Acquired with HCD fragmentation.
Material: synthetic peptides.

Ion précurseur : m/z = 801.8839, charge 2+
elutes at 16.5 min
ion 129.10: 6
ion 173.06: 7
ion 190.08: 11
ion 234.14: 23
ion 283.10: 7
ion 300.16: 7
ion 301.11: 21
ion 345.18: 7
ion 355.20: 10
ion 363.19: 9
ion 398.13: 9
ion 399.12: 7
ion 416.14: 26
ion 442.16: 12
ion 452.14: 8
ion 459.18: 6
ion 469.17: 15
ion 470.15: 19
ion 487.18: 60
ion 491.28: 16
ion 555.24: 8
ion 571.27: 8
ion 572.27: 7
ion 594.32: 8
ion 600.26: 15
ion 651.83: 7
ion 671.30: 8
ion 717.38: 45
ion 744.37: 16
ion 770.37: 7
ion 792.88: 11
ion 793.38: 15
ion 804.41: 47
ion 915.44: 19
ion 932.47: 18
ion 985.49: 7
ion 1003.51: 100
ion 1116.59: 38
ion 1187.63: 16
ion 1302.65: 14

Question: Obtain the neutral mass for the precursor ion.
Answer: 1601.753 Da = 2 × (m/z − 1.00728).

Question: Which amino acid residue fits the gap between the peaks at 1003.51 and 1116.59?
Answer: The residue matching the gap of 113.08 is leucine or isoleucine (L/I), residue mass 113.08.

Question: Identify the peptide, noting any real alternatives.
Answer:
1. DGQDAIAQSPEKESK (prob. 0.99)

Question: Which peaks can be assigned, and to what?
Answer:
ion	m/z
y1-H2O	129.10
b2	173.06
y2	234.14
b3-H2O	283.10
int. DAI	300.16
b3	301.11
y3-H2O	345.18
int. PEK	355.20
y3	363.19
b4-H2O	398.13
b4-NH3	399.12
b4	416.14
a5	459.18
b5-H2O	469.17
b5-NH3	470.15
b5	487.18
y4	491.28
int. PEKES	571.27
a6	572.27
y11²⁺	594.32
b6	600.26
y12²⁺	651.83
b7	671.30
y6	717.38
y14²⁺	744.37
p-H2O²⁺	792.88
p-NH3²⁺	793.38
y7	804.41
y8-NH3	915.44
y8	932.47
y9-H2O	985.49
y9	1003.51
y10	1116.59
y11	1187.63
y12	1302.65

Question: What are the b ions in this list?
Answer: b2, b3, b4, b5, b6 and b7.

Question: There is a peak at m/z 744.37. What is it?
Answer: m/z 744.37: y14²⁺, the last 14 residues (GQDAIAQSPEKESK), charge 2+.

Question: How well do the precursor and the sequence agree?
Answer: Calc. m/z 801.8839, error 0.0 ppm.

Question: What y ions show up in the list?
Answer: y2, y3, y4, y6, y7, y8, y9, y10, y11, y12 and y14.